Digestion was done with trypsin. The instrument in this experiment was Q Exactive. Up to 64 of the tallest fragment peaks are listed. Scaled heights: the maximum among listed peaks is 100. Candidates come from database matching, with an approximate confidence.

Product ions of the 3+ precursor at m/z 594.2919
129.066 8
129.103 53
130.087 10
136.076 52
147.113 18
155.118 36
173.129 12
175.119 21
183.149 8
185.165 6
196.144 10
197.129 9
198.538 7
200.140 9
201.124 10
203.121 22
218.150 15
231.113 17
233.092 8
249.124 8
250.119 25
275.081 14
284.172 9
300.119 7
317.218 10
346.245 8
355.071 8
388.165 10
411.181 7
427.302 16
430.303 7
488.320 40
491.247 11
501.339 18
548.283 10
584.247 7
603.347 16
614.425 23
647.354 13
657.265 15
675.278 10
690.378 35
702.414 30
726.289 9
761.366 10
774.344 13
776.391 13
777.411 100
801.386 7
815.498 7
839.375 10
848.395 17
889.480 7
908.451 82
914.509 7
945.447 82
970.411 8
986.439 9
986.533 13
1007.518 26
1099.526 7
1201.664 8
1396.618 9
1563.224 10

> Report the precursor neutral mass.
1779.854 Da [(m/z − 1.00728) × 3].

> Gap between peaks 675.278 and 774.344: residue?
Between the peaks lies a gap of 99.066, matching valine (V), for which the residue mass is 99.068.

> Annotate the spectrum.
777.411	y7
908.451	y8
488.320	y4
690.378	y6
1007.518	y9
175.119	y1
603.347	y5
657.265	b6-18
275.081	b2
774.344	b7
388.165	b3
675.278	b6
986.439	b9-18

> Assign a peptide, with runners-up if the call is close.
NC[+57.0215]IESAVVMSSDSIIR (0.99)

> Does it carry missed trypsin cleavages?
It has none.

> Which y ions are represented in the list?
y1, y4, y5, y6, y7, y8 and y9.

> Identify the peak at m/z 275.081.
The peak at m/z 275.081 belongs to b2, i.e. the first 2 residues (NC), charge 1+.